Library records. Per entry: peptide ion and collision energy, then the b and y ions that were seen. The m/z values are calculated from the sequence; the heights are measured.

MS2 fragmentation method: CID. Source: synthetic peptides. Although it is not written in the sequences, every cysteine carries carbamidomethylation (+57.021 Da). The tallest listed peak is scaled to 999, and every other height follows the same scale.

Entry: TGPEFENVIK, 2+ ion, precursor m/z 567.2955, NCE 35
(488.261, 999) = y(8)^2
(749.419, 111) = y(6)
(516.772, 78) = y(9)^2
(602.351, 72) = y(5)
(975.515, 40) = y(8)
(987.478, 40) = b(9)
(473.308, 29) = y(4)
(878.462, 26) = y(7)
(385.172, 25) = b(4)
(260.197, 23) = y(2)
(532.240, 23) = b(5)
(874.394, 21) = b(8)
(661.283, 14) = b(6)
(359.265, 8) = y(3)
(1032.536, 7) = y(9)
(256.129, 4) = b(3)
(775.326, 2) = b(7)
(375.213, 1) = y(6)^2
(159.076, 1) = b(2)

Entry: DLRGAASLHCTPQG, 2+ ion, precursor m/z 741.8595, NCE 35
(704.344, 999) = b(13)^2
(684.346, 881) = y(13)^2
(301.151, 409) = y(3)
(1182.568, 406) = b(11)
(591.788, 383) = b(11)^2
(921.490, 338) = b(9)
(699.288, 312) = y(6)
(784.431, 261) = b(8)
(402.198, 139) = y(4)
(1081.521, 134) = b(10)
(671.347, 127) = b(7)
(562.229, 101) = y(5)
(521.243, 99) = y(10)^2
(640.314, 98) = b(12)^2
(541.264, 94) = b(10)^2
(513.278, 93) = b(5)
(584.315, 90) = b(6)
(899.404, 80) = y(8)
(461.249, 63) = b(9)^2
(812.372, 61) = y(7)
(385.219, 57) = b(3)
(442.241, 45) = b(4)
(549.753, 38) = y(11)^2
(970.441, 29) = y(9)
(450.206, 28) = y(8)^2
(1098.500, 27) = y(11)
(336.177, 19) = b(7)^2
(1041.478, 17) = y(10)
(1254.601, 11) = y(12)
(1279.621, 5) = b(12)
(229.118, 4) = b(2)

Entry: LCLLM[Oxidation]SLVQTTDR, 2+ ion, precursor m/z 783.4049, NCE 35
(620.300, 999) = y(5)
(719.368, 882) = y(6)
(919.484, 774) = y(8)
(1066.520, 732) = y(9)
(492.241, 614) = y(4)
(1179.604, 488) = y(10)
(946.510, 487) = b(8)
(1292.688, 428) = y(11)
(387.206, 327) = b(3)
(647.326, 316) = b(5)
(1074.569, 303) = b(9)
(847.442, 297) = b(7)
(832.452, 247) = y(7)
(274.122, 177) = b(2)
(391.194, 173) = y(3)
(726.863, 161) = y(12)^2
(1175.616, 130) = b(10)
(500.290, 128) = b(4)
(734.358, 92) = b(6)
(1391.691, 68) = b(12)
(290.146, 65) = y(2)
(1276.664, 59) = b(11)
(590.306, 8) = y(10)^2
(460.246, 4) = y(8)^2
(533.763, 2) = y(9)^2
(360.188, 1) = y(6)^2

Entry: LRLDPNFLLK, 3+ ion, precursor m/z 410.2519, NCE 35
(355.203, 999) = b(6)^2
(249.655, 958) = b(4)^2
(520.349, 744) = y(4)
(428.737, 605) = b(7)^2
(373.281, 544) = y(3)
(498.303, 469) = b(4)
(260.197, 410) = y(2)
(366.226, 379) = y(6)^2
(485.279, 329) = b(8)^2
(147.113, 229) = y(1)
(541.821, 217) = b(9)^2
(709.399, 133) = b(6)
(634.392, 123) = y(5)
(270.192, 121) = b(2)
(595.356, 80) = b(5)
(558.332, 75) = y(9)^2
(480.282, 71) = y(8)^2
(298.182, 66) = b(5)^2
(383.277, 54) = b(3)
(731.445, 48) = y(6)
(187.144, 29) = y(3)^2
(856.468, 18) = b(7)
(317.700, 9) = y(5)^2
(969.552, 7) = b(8)
(192.142, 4) = b(3)^2
(846.472, 2) = y(7)

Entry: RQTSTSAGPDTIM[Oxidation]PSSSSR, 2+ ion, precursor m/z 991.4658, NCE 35
(1001.465, 999) = b(10)
(981.467, 438) = y(9)
(1362.632, 92) = b(13)
(620.300, 81) = y(6)
(732.363, 73) = b(7)
(661.306, 59) = y(13)^2
(661.326, 59) = b(6)
(886.438, 58) = b(9)
(1215.596, 56) = b(12)
(904.410, 49) = b(18)^2
(1102.512, 40) = b(11)
(1250.568, 37) = y(12)
(436.215, 32) = y(4)
(817.378, 30) = b(16)^2
(789.385, 30) = b(8)
(913.415, 26) = y(18)^2
(767.335, 25) = y(7)
(1633.749, 24) = b(16)
(1825.823, 23) = y(18)
(860.894, 21) = b(17)^2
(880.419, 18) = y(8)
(704.822, 17) = y(14)^2
(798.862, 15) = y(16)^2
(597.277, 12) = y(11)^2
(574.294, 12) = b(5)
(730.346, 11) = b(14)^2
(1807.813, 10) = b(18)
(501.236, 9) = b(10)^2
(523.247, 8) = y(5)
(608.302, 7) = b(12)^2
(849.386, 5) = y(17)^2
(1720.781, 5) = b(17)
(1509.685, 4) = y(15)
(443.723, 3) = b(9)^2
(473.247, 3) = b(4)
(386.215, 3) = b(3)
(285.167, 2) = b(2)

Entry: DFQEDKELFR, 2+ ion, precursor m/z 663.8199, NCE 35
(606.306, 999) = y(9)^2
(936.479, 308) = y(7)
(692.409, 278) = y(5)
(807.436, 232) = y(6)
(564.314, 183) = y(4)
(435.271, 159) = y(3)
(532.772, 126) = y(8)^2
(1064.537, 74) = y(8)
(322.187, 66) = y(2)
(892.368, 54) = b(7)
(635.231, 53) = b(5)
(391.161, 48) = b(3)
(520.204, 46) = b(4)
(263.103, 45) = b(2)
(1005.452, 28) = b(8)
(1152.521, 20) = b(9)
(346.708, 16) = y(5)^2
(468.743, 13) = y(7)^2
(503.230, 12) = b(8)^2
(404.222, 9) = y(6)^2
(763.326, 8) = b(6)
(446.688, 2) = b(7)^2
(382.167, 1) = b(6)^2